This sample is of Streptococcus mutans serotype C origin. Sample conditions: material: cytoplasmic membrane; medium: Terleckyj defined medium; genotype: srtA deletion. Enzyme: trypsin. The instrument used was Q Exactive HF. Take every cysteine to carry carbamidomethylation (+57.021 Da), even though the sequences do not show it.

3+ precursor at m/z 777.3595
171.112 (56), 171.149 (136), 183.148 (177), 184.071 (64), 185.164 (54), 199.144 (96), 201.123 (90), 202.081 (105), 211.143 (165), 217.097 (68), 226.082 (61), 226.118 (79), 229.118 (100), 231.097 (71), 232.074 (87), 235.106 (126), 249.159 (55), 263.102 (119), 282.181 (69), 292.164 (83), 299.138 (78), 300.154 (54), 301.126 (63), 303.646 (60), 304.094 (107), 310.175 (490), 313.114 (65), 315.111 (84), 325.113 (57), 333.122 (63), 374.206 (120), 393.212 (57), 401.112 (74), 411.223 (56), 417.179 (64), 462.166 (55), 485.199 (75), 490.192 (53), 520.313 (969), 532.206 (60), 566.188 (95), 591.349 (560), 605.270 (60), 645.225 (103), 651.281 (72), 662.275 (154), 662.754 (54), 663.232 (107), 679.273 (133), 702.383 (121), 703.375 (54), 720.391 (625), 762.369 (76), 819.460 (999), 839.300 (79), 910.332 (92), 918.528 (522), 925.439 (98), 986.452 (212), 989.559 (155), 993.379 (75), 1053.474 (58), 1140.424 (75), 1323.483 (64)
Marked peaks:
| m/z | ion |
|---|---|
| 310.175 | y2 +YK |
| 520.313 | y4 +PI |
| 591.349 | y5 +A |
| 720.391 | y6 +E |
| 819.460 | y7 +V |
| 918.528 | y8 +V |
| 989.559 | y9 +A |
| 263.102 | b2 +FD |
| 566.188 | b5 +N(deam)GM |
| 679.273 | b6 +I |
| 839.300 | b7 +C |
| 910.332 | b8 +A |
| 1140.424 | b10 +TE |
| 292.164 | y2-H2O |
| 702.383 | y6-H2O |
| 993.379 | b9-H2O |
| 1323.483 | b12-H2O |
| 235.106 | a2 |
| 651.281 | a6 |
| 171.112 | internal AV |
| 171.149 | internal VV-CO |
| 183.148 | internal PI-CO |
| 184.071 | internal NS-H2O |
| 199.144 | internal VV |
| 201.123 | internal VE-CO |
| 202.081 | internal NS |
| 211.143 | internal PI |
| 229.118 | internal VE |
| 231.097 | internal TE |
| 232.074 | internal CA |
| 282.181 | internal API |
| 300.154 | internal VEA |
| 304.094 | internal N(deam)GM |
| 315.111 | internal CAT-H2O |
| 333.122 | internal CAT |
| 374.206 | internal PIY |
| 411.223 | internal EAPI |
| 417.179 | internal N(deam)GMI |
| 462.166 | internal CATE |
Interpretation: FDN(deam)GMICATENSAVVEAPIYK (prob. 95%)
Molecular formula: C101H156N24O35S2
Precursor mass error: -1.7 ppm
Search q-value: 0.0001
Residues the ladder does not order: F1-D2, N3-M5, T9-E10, N11-S12, P18-I19, Y20-K21